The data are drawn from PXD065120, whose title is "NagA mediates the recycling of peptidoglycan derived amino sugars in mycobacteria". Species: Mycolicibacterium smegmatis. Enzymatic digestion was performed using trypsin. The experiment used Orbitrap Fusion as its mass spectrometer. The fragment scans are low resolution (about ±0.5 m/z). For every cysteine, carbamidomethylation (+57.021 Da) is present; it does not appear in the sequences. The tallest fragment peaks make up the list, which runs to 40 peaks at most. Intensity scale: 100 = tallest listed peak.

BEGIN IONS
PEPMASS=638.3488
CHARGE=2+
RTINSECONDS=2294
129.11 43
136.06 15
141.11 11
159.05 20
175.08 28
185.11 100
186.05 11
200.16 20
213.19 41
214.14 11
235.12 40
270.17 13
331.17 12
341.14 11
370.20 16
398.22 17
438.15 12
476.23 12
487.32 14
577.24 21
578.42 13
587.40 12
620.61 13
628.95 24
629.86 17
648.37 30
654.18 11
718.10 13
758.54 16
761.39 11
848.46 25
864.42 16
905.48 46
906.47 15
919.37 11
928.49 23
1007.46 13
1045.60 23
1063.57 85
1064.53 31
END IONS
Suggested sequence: VLGTGSIATATER
Est. probability: 99%
Modifications: none; Formula: C53H94N16O20; Monoisotopic mass: 1274.6830 Da; Mass error: +0.0 ppm; Matched intensity: 54%; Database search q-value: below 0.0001; Residues the ladder does not order: V1-L2, A10-E12
Matched peaks:
y1: 175.08
a2: 185.11
b2: 213.19
b3: 270.17
y4: 476.23
a6: 487.32
y5: 577.24
y6: 648.37
y7: 761.39
y8: 848.46
y9: 905.48
y9 13C: 906.47
y11-H2O: 1045.60
y11: 1063.57
y11 13C: 1064.53